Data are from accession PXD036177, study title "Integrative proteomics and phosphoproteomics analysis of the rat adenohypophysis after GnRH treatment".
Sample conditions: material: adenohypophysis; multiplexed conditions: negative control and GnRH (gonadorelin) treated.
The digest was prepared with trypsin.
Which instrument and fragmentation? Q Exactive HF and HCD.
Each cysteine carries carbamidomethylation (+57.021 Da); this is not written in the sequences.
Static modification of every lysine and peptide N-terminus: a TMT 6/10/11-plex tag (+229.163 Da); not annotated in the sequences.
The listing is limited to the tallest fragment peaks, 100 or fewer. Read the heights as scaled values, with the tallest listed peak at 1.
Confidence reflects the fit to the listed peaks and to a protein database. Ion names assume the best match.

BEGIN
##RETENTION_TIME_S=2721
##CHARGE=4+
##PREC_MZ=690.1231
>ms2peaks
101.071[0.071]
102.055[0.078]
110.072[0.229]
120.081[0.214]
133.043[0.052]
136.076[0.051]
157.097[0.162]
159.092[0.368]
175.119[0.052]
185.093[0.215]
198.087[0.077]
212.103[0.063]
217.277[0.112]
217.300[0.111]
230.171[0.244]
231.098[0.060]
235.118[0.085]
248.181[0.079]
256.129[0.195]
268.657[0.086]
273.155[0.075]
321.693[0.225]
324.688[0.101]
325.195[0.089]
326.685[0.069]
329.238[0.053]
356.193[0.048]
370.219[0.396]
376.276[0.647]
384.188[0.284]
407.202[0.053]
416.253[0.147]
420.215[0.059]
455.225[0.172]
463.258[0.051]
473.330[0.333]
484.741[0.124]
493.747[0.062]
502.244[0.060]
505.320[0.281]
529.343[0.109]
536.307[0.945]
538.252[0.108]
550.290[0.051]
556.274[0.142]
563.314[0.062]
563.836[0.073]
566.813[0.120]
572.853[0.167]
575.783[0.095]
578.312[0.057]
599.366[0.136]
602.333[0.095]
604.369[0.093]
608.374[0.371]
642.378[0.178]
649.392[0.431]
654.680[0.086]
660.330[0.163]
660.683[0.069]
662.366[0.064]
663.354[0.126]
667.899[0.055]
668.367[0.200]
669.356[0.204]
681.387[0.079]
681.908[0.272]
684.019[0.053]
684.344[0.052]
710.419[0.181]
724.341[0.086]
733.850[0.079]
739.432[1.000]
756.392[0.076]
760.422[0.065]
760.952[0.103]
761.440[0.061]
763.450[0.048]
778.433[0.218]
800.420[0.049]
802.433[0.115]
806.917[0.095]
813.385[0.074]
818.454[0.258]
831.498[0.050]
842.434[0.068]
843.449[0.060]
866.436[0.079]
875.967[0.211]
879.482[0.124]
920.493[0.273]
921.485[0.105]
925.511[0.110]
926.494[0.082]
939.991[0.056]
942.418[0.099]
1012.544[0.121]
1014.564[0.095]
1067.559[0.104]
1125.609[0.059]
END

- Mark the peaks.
  376.28: y1 +K, 536.31: y2 +C, 268.66: y2(2+), 649.39: y3 +I, 778.43: y4 +E, 879.48: y5 +T, 831.50: b3 +KED, 416.25: b3(2+), 529.34: b5(2+) +LI, 572.85: b6(2+) +S, 608.37: b7(2+) +A, 681.91: b8(2+) +F, 710.42: b9(2+) +G, 818.45: b11(2+) +TD, 875.97: b12(2+) +D, 939.99: b13(2+) +Q, 760.42: y4-H2O, 599.37: b7-H2O(2+), 101.07: immonium Q, 102.06: immonium E, 120.08: immonium F, 133.04: immonium C(cam), 230.17: cleaved tag

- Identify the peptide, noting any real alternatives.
  KEDLISAFGTDDQTEICK, almost certain
Likely interfering peptide: VFITDDFHDM(+15.99)MPK (3+, m/z 690.69): 473.33: y2, 604.37: y3, 866.44: y5, 920.49: b6, 1067.56: b7